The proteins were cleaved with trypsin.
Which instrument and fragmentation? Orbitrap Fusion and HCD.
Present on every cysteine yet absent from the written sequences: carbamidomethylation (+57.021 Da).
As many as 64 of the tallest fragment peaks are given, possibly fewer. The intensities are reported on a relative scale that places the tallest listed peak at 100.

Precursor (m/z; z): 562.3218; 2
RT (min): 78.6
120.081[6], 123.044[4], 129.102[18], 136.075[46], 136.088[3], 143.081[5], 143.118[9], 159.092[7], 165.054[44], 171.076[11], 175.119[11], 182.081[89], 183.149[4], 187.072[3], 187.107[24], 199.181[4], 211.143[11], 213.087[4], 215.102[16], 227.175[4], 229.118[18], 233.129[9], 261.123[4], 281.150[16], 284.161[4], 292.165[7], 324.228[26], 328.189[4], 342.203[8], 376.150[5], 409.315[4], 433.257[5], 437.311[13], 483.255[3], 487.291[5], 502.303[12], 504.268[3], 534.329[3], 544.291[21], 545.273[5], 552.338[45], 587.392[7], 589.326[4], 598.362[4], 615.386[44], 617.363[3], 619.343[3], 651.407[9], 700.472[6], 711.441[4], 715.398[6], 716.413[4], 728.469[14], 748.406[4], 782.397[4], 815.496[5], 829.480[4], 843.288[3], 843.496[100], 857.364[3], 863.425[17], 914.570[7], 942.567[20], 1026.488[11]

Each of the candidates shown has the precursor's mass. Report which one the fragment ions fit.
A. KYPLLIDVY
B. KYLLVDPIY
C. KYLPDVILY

A, peptide KYPLLIDVY.

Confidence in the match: 99%
Fragment assignments: 136.075 [imm(Y)], 182.081 [y1], 183.149 [internal-PL-CO], 187.107 [internal-DV-CO], 199.181 [internal-LL-CO], 211.143 [internal-PL], 215.102 [internal-DV], 227.175 [internal-LL], 229.118 [internal-ID], 233.129 [internal-YP-CO], 261.123 [internal-YP], 281.150 [y2], 292.165 [b2], 324.228 [internal-PLL], 328.189 [internal-IDV], 342.203 [internal-LID], 437.311 [internal-PLLI], 487.291 [internal-YPLL], 502.303 [b4], 552.338 [internal-PLLID], 587.392 [a5], 598.362 [b5-NH3], 615.386 [b5], 651.407 [internal-PLLIDV], 700.472 [a6], 711.441 [b6-NH3], 728.469 [b6], 815.496 [a7], 843.496 [b7], 914.570 [a8], 942.567 [b8]